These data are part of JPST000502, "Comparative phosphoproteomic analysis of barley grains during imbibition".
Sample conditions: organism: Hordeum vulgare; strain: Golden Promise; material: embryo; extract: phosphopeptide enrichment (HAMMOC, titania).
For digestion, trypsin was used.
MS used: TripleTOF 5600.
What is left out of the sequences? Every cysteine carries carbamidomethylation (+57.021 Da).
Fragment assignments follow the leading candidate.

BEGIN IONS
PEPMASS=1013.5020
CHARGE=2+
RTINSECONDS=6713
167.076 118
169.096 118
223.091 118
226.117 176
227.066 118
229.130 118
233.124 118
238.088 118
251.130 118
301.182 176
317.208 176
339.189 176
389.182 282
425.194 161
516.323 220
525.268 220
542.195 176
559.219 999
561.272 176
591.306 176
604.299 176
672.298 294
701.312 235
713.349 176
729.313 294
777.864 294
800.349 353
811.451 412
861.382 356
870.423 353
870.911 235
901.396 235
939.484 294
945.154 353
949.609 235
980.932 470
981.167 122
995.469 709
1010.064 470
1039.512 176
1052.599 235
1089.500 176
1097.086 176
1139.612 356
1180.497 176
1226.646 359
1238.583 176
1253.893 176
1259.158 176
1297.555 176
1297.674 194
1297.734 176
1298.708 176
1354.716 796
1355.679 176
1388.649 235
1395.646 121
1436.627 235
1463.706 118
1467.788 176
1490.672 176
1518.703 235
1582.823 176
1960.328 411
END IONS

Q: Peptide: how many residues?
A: It contains 19 residues.

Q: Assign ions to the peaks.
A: 516.323 y4; 811.451 y7; 939.484 y8; 1052.599 y9; 1139.612 y10; 1226.646 y11; 1297.674 y12; 1354.716 y13; 1467.788 y14; 1582.823 y15; 559.219 b5; 672.298 b6; 729.313 b7; 800.349 b8; 542.195 b5-NH3; 861.382 b17-NH3^2

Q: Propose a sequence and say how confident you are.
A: [Gln->pyro-Glu]-QGFQDLGASSLQSAHDLLR
ID confidence: almost certain

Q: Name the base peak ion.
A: The m/z 559.219 peak is b5, meaning the first 5 residues (QGFQD), charge 1+.

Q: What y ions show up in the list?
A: y4, y7, y8, y9, y10, y11, y12, y13, y14 and y15.

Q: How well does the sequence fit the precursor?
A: Calculated m/z 1013.5031 implies an error of -1.0 ppm.